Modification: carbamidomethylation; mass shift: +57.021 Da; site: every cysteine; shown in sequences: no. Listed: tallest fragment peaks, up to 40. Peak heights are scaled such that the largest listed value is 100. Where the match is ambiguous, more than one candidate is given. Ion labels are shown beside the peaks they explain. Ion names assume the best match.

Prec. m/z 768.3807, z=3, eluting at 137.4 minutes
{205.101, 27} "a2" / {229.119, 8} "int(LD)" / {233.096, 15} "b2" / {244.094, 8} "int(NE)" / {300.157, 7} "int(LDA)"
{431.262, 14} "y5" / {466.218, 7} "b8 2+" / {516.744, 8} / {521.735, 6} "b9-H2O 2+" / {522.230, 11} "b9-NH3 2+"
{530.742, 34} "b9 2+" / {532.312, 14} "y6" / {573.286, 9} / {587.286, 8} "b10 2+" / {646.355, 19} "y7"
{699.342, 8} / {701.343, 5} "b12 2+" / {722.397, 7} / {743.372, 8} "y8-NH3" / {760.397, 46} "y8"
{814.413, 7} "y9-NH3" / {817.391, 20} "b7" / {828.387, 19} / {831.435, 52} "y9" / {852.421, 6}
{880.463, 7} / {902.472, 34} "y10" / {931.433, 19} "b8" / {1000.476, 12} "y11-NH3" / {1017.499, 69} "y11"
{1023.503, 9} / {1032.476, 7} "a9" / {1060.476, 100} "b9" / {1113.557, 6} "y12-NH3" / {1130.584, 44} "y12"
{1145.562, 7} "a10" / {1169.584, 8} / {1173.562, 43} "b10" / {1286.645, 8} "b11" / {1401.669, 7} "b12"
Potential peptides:
* TMEDRLANEILDAANNTGGAVK (firm)
Modified residues: none | Theoretical neutral mass: 2302.1223 Da | Error: -0.9 ppm | Bond coverage: 12 of 21 | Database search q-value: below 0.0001 | Protein: Small ribosomal subunit protein uS7 (rpsG, P66615)

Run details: This one is from Staphylococcus aureus. Cytoplasmic protein extracts from cells grown 6 h, trypsin digestion, label-free spectral count nanoLC-MS/MS (TripleTOF 5600 or Q Exactive), in triplicate. Conditions of this sample: material: cytoplasmic proteins; method: label-free nanoLC-MS/MS. Enzyme used for proteolysis: trypsin.